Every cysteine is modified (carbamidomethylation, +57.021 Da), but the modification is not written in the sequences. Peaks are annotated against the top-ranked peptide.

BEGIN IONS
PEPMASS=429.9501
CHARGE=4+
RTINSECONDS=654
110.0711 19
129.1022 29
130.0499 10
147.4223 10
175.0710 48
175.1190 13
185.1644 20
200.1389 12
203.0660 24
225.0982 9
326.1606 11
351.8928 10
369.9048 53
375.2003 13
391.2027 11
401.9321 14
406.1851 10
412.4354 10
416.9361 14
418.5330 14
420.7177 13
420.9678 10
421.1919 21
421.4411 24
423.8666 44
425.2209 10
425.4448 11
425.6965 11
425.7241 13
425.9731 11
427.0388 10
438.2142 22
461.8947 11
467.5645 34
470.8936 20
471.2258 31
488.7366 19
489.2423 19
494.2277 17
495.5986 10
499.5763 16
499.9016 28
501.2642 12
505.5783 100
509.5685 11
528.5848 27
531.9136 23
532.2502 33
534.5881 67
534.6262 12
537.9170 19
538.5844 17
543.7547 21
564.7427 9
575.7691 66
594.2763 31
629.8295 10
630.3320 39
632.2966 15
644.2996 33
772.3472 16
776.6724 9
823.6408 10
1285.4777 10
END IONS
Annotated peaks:
* 110.0711 = imm H
* 175.0710 = a2
* 175.1190 = y1
* 203.0660 = b2
* 326.1606 = y8+++
* 375.2003 = y3
* 425.4448 = prec-H2O++++
* 425.6965 = prec-NH3++++
* 438.2142 = y7++
* 467.5645 = y12+++
* 488.7366 = y8++
* 489.2423 = y8++ isotope
* 505.5783 = y13+++
* 532.2502 = y9++
* 534.5881 = y14+++
* 575.7691 = y10++
* 632.2966 = y5
* 644.2996 = y11++
Match: DSNLHSSTDKEQAER
How sure: almost certain, 99%
Alternative assignments: none close
Mods: none | Molecular formula: C67H109N23O30 | Monoisotopic mass: 1715.7711 Da | Error: +0.1 ppm | Precursor neutral mass: 1715.771 Da | Order not fixed by the main ion series: D9-K10, E11-Q12, A13-E14

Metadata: Recorded for this sample: run type: standard. Spectra were acquired by HCD fragmentation. Sample: chemically synthesised peptides.